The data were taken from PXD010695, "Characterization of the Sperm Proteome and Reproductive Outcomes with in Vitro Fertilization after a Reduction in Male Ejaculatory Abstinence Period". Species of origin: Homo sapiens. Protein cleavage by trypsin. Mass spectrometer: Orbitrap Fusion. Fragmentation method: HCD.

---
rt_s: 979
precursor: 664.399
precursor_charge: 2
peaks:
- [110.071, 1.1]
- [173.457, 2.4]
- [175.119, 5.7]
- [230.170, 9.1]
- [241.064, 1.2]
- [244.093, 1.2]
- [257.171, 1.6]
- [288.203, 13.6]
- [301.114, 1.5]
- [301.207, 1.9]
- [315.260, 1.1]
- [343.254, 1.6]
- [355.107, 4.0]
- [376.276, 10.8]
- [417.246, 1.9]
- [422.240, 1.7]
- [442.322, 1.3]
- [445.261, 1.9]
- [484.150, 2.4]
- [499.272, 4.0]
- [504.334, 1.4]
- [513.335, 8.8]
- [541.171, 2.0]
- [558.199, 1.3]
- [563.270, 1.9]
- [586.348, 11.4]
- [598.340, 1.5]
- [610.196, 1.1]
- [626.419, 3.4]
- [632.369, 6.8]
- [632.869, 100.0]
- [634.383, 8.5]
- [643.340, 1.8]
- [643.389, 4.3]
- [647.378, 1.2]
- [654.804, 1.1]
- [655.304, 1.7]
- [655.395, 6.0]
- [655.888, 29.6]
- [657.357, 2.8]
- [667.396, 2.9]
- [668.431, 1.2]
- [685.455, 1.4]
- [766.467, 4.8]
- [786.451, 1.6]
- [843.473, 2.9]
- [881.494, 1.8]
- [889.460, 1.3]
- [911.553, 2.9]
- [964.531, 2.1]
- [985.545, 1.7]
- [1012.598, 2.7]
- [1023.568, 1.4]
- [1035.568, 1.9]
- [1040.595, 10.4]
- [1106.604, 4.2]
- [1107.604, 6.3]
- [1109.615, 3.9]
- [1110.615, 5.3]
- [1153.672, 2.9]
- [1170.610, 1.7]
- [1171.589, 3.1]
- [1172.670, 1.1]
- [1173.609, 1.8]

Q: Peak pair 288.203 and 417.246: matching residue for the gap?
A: It works out to 129.043, which fits glutamate (E) (residue mass 129.043).

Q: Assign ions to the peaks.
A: 175.12 y1, 230.17 whole tag, 288.20 y2, 315.26 a1, 343.25 b1, 417.25 y3, 442.32 b2, 643.34 y5, 655.40 p-H2O 2+, 655.89 p-NH3 2+, 668.43 b4-NH3, 685.46 b4, 911.55 b6, 985.55 y8, 1012.60 a7, 1023.57 b7-NH3, 1040.60 b7, 1153.67 b8

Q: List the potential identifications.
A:
#1 [TMT6plex]-IVSRPEELR (prob. 99%)
Probably mixed in: [TMT6plex]-AM[Oxidation]DVYQK[TMT6plex], charge 2, m/z 664.87; its peaks: 376.28 y1, 504.33 y2, 563.27 b3, 667.40 y3, 766.47 y4, 881.49 y5